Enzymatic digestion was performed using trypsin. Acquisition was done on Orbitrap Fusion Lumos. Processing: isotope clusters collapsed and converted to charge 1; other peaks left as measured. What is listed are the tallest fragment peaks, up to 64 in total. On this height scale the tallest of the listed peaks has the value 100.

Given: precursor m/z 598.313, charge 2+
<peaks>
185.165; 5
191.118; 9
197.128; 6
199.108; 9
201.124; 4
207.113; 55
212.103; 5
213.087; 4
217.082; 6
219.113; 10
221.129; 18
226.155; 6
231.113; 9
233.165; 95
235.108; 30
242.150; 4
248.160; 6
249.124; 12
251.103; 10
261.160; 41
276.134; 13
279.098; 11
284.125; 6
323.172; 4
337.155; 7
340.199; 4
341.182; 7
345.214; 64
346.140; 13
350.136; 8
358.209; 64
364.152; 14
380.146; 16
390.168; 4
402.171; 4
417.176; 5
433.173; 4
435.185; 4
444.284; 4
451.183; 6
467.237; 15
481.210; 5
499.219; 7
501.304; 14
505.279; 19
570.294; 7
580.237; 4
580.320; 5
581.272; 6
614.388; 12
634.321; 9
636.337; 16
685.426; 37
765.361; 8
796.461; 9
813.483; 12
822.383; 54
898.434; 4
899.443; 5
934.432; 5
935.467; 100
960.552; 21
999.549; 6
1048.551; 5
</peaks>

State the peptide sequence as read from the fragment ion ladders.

The precursor at m/z 598.313 with charge 2+ has a neutral mass of 1194.611 Da.

We read the y series from the C-terminus, starting from water plus a proton (19.018):
y ion 358.209: +339.191 = a gap of unknown composition
y ion 505.279: +147.070 = F
y ion 634.321: +129.042 = E
y ion 765.361: +131.040 = M
y ion 822.383: +57.022 = G
y ion 1048.551: +226.168 = maybe L/I + L/I
Remainder from the last y ion to MH+: 147.07 = F

Reading from the N-terminal end, the b series starts at a proton (1.007):
b2 261.160: +260.153 = a mass that would fit F + L/I
b ion 935.467: +674.307 = a gap of unknown composition
MH+ minus water minus the last b ion: 242.14 = a mass that would fit E + L/I, or K + N

b 261.160 plus y 1048.551 differs from the neutral mass plus two protons by 113.09 = L/I
b 261.160 plus y 822.383 differs from the neutral mass plus two protons by 113.08 = L/I
b 935.467 plus y 358.209 differs from the neutral mass plus two protons by 97.05 = P

What the steps support is FLLGMEFP<gap 242.14>; they leave the rest open. Each L may be isoleucine.

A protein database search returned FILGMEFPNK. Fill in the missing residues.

- NK: calculated 242.138, observed 242.14
Calculated mass 1194.611 Da; observed 1194.611 Da.

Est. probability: 99%
Ions assigned: 212.103 internal PN; 233.165 a(2); 261.160 b(2); 340.199 y(3)-H2O; 341.182 y(3)-NH3; 358.209 y(3); 505.279 y(4); 634.321 y(5); 765.361 y(6); 822.383 y(7); 935.467 b(8); 1048.551 y(9)